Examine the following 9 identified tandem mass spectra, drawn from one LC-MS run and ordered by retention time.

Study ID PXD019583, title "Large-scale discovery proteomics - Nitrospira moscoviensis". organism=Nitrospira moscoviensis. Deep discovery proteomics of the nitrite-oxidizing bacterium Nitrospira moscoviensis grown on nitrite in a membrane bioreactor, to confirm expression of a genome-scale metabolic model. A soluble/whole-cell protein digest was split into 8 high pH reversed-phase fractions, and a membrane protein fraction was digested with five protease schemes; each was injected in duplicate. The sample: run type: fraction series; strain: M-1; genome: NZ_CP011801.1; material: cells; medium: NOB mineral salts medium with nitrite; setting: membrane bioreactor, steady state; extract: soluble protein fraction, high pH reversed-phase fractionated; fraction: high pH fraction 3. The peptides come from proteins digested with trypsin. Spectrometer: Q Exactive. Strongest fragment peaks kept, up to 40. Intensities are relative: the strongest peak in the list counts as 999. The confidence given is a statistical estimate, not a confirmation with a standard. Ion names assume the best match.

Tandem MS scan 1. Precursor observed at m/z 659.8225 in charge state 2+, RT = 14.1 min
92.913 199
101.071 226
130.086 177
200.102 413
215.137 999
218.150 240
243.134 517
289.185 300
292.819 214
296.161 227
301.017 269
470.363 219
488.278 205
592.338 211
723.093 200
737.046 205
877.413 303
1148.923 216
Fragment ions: 218.150 (y2 +AK) | 289.185 (y3 +A) | 488.278 (y5 +AQ) | 877.413 (y9) | 243.134 (b2 +EL) | 130.086 (y1-17) | 296.161 (b3-18) | 215.137 (a2) | 200.102 (AQ internal) | 101.071 (imm. Q)
Call: ELAQAGNM[Oxidation]AQAAK, probability 90%
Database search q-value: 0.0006
Organism: Nitrospira moscoviensis
Stretches of unproven order: E1-L2, A3-Q4, A5-M8, A9-Q10, A12-K13

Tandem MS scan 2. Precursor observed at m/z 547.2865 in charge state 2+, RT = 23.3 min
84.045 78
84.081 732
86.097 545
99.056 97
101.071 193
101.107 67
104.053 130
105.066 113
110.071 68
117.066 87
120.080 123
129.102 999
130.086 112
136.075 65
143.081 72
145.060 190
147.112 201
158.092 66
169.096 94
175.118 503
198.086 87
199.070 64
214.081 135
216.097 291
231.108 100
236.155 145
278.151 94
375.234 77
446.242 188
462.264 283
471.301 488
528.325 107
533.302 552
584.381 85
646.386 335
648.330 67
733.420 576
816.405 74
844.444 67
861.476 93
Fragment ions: 175.118 (y1 +R) | 375.234 (y3 +SI) | 462.264 (y4 +S) | 533.302 (y5 +A) | 646.386 (y6 +L) | 733.420 (y7 +S) | 861.476 (y8 +Q) | 145.060 (b2 +GS) | 158.092 (y1-17) | 844.444 (y8-17) | 214.081 (b3-18) | 117.066 (a2) | 198.086 (SQ-18 internal) | 216.097 (SQ internal) | 84.045 (imm. Q-17) | 86.097 (imm. L/I) | 101.071 (imm. Q)
Call: GSSQSLASSIR via the M+1 peak, probability 90%
Stretches of unproven order: G1-S2, S9-I10

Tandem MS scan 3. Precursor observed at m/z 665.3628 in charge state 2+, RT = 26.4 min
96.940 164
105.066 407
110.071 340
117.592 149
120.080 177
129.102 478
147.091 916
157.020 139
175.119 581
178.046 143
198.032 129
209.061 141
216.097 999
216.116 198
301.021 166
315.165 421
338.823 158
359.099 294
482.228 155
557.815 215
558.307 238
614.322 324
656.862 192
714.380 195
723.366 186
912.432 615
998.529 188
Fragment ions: 175.119 (y1 +R) | 557.815 (y10^2) | 216.097 (b2 +SQ) | 315.165 (b3 +V) | 714.380 (y6-17) | 998.529 (y9-17) | 482.228 (b5-18) | 656.862 (precursor-17^2)
Call: SQVQGVLEASRR, probability 90%
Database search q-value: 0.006
Organism: Nitrospira moscoviensis
Stretches of unproven order: S1-Q2, Q4-R11

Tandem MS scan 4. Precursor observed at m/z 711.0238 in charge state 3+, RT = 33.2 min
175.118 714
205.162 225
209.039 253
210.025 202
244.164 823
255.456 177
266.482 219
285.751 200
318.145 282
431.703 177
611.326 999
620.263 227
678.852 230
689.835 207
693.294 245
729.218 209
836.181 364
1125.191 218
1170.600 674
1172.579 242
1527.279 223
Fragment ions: 175.118 (y1 +R) | 611.326 (y6) | 1170.600 (y11) | 431.703 (b7^2) | 1172.579 (b10 +VPN) | 620.263 (b5-17)
Call: QLHEEPQVPNYGKPGQGPR, probability 90%
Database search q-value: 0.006
Organism: Nitrospira moscoviensis
Stretches of unproven order: Q1-Q7, P9-N10, Y11-K13, P14-P18

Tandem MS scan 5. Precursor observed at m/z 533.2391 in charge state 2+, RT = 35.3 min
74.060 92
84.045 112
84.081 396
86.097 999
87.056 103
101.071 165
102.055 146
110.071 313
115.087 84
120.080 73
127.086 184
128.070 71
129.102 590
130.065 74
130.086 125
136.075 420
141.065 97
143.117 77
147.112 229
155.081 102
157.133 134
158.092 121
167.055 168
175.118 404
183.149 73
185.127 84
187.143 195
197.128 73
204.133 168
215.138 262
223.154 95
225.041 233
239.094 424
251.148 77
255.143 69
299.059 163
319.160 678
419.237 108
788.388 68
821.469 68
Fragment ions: 175.118 (y1 +R) | 155.081 (b2 +GP) | 158.092 (y1-17) | 127.086 (a2) | 74.060 (imm. T) | 87.056 (imm. N) | 136.075 (imm. Y)
Call: GPGTNWYDR, probability 85%
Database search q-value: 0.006
Organism: Nitrospira moscoviensis
Stretches of unproven order: G1-P2, G3-D8

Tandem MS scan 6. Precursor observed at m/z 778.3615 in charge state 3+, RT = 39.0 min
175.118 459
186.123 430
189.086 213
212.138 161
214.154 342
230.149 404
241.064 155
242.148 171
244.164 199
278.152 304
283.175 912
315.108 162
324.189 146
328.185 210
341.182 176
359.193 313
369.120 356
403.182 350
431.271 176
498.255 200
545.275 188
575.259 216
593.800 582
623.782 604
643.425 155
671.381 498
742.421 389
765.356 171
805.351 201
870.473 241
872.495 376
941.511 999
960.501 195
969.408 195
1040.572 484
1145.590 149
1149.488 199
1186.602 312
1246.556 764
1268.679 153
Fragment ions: 278.152 (y2 +MK) | 765.356 (y7) | 1149.488 (y11) | 575.259 (y11^2) | 1246.556 (y12 +P) | 623.782 (y12^2) | 230.149 (b2 +TK) | 359.193 (b3 +E) | 545.275 (b4 +W) | 805.351 (b6 +ME) | 403.182 (b6^2) | 212.138 (b2-18) | 341.182 (b3-18) | 283.175 (PGK internal)
Call: TKEWMEPGKPPAESEGTAEMK, probability 90%
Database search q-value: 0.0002
Organism: Nitrospira moscoviensis
Stretches of unproven order: T1-K2, M5-E6, P7-K9, P11-S14, E15-E19, M20-K21

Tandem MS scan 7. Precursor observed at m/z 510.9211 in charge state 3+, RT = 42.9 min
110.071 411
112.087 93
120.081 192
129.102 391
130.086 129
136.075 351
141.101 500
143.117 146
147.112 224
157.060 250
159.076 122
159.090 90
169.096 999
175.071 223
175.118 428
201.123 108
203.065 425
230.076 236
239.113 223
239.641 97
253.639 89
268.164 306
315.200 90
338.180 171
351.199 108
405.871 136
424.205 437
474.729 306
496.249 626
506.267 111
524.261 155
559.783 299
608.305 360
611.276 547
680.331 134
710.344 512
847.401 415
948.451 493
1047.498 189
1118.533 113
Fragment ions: 175.118 (y1 +R) | 496.249 (y4 +YSA) | 611.276 (y5 +D) | 710.344 (y6 +V) | 847.401 (y7 +H) | 424.205 (y7^2) | 948.451 (y8 +T) | 474.729 (y8^2) | 524.261 (y9^2 +V) | 559.783 (y10^2 +A) | 608.305 (y11^2 +P) | 405.871 (y11^3) | 203.065 (b2 +SD) | 175.071 (a2) | 141.101 (PA-28 internal) | 159.076 (SA internal) | 169.096 (PA internal) | 201.123 (VT internal) | 239.113 (TH internal) | 268.164 (PAV internal) | 338.180 (VTH internal) | 506.267 (PAVTH internal) | 110.071 (imm. H) | 112.087 (imm. R-17) | 136.075 (imm. Y)
Call: SDIPAVTHVDYSAR, probability 99%
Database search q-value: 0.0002
Organism: Nitrospira moscoviensis
Stretches of unproven order: S1-D2, Y11-A13

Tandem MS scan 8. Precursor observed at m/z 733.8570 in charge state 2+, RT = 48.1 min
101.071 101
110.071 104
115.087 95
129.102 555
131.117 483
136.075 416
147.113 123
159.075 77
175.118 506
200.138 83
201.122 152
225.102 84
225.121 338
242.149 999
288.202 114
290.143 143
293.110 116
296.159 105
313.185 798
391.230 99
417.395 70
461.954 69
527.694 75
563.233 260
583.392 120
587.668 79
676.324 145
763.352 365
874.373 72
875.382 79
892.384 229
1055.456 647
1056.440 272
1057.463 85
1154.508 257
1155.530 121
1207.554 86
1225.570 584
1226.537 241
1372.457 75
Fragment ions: 175.118 (y1 +R) | 290.143 (y2 +D) | 563.233 (y5 +GSE) | 676.324 (y6 +L) | 763.352 (y7 +S) | 892.384 (y8 +E) | 1055.456 (y9 +Y) | 1154.508 (y10 +V) | 1225.570 (y11 +A) | 242.149 (b2 +LQ) | 313.185 (b3 +A) | 874.373 (y8-18) | 875.382 (y8-17) | 1207.554 (y11-18) | 225.121 (b2-17) | 296.159 (b3-17) | 201.122 (SL internal) | 293.110 (YE internal) | 101.071 (imm. Q) | 136.075 (imm. Y)
Call: LQAVYESLGSEDR, probability 99%
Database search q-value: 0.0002
Organism: Nitrospira moscoviensis
Stretches of unproven order: L1-Q2, G9-E11

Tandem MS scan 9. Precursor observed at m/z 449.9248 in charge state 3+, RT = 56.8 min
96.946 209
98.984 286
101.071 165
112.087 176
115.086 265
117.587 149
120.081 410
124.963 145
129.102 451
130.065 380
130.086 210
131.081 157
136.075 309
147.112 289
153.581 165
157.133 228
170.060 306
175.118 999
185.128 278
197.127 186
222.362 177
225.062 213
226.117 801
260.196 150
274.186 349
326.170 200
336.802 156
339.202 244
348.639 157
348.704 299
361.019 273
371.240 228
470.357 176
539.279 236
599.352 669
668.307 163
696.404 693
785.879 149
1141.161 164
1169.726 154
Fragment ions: 175.118 (y1 +R) | 274.186 (y2 +V) | 599.352 (y5 +PEV) | 696.404 (y6 +P) | 348.704 (y6^2) | 185.128 (b2 +LA) | 539.279 (b5 +EPQ) | 157.133 (a2) | 326.170 (PEV internal) | 339.202 (PQL internal) | 101.071 (imm. Q) | 112.087 (imm. R-17)
Call: LAEPQLPPEVVR, probability 99%
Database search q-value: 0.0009
Organism: Nitrospira moscoviensis
Stretches of unproven order: L1-A2, E3-Q5, P8-V10